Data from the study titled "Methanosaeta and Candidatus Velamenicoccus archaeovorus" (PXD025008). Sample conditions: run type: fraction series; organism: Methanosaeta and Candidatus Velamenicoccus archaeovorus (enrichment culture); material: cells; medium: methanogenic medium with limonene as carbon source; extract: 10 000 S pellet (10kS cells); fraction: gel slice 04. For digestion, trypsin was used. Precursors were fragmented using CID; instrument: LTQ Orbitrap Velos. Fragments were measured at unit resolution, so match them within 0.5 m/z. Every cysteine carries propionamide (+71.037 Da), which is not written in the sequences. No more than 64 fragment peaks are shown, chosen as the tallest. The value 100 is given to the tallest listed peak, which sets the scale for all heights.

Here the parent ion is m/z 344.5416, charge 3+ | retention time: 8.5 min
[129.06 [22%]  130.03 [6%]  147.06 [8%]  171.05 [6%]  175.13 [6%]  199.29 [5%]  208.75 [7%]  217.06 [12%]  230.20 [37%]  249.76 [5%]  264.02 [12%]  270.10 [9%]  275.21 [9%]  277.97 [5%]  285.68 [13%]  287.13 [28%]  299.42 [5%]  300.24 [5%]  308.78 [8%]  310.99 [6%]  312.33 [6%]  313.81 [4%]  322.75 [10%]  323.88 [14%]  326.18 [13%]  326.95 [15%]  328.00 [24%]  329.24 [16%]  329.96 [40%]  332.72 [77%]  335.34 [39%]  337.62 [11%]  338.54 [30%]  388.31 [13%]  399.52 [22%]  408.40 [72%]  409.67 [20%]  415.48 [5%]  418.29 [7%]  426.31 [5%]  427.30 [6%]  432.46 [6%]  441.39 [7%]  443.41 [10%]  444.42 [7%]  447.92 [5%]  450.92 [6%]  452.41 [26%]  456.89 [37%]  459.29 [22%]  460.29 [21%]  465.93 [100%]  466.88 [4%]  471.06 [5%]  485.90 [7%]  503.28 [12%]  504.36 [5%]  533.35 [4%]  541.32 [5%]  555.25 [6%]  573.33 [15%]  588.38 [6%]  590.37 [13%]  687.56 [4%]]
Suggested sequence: TDKVEALKK (confidence 0.99)
Mods: none
Calculated mass: 1030.6023 Da
Intensity explained: 38%
Cleavages seen: 8 of 8
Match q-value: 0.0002
Residues whose order the peaks leave open: none
Ions assigned: 147.06 (y1), 217.06 (b2), 230.20 (y4++), 275.21 (y2), 287.13 (b5++), 322.75 (b6++), 338.54 (precursor-H2O+++), 388.31 (y3), 408.40 (y7++), 443.41 (b8++), 459.29 (y4), 465.93 (y8++), 573.33 (b5), 588.38 (y5), 687.56 (y6)